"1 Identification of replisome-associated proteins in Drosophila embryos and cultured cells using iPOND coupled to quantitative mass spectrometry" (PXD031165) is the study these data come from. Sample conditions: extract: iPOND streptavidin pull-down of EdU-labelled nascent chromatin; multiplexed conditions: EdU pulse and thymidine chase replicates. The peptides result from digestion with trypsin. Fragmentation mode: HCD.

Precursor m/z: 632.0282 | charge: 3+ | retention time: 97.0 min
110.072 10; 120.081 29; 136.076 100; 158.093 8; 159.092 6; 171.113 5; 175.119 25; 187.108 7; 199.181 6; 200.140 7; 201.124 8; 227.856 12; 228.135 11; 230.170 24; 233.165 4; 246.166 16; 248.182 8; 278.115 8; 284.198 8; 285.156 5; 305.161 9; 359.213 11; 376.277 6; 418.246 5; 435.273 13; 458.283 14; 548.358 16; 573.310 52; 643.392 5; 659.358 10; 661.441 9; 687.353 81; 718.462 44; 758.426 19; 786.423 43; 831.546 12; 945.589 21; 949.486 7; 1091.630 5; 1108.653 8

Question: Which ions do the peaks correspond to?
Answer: immonium F at 120.081, immonium Y at 136.076, y1-17 at 158.093, int. LG at 171.113, y1 at 175.119, int. NL-28 at 200.140, int. NL at 228.135, intact tag at 230.170, int. YN at 278.115, int. LGL at 284.198, int. NLG at 285.156, y2-17 at 305.161, b1 at 359.213, y3-17 at 418.246, y3 at 435.273, b2 at 458.283, y4 at 548.358, b3 at 573.310, a4 at 659.358, y5 at 661.441, b4 at 687.353, y6 at 718.462, a5 at 758.426, b5 at 786.423, y7 at 831.546, y8 at 945.589, b6 at 949.486, y9-17 at 1091.630, y9 at 1108.653

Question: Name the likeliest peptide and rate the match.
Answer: [TMT6plex]-EVDNVYNLGLILFR
Estimated probability: 99%
Alternatives: nothing close

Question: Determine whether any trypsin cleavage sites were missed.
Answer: No missed cleavages.

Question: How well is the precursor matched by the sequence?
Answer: The calculated m/z comes out at 632.0260, for an error of +3.4 ppm.

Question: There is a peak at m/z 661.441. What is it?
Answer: The signal at m/z 661.441 is annotated y5: the last 5 residues (LILFR), charge 1+.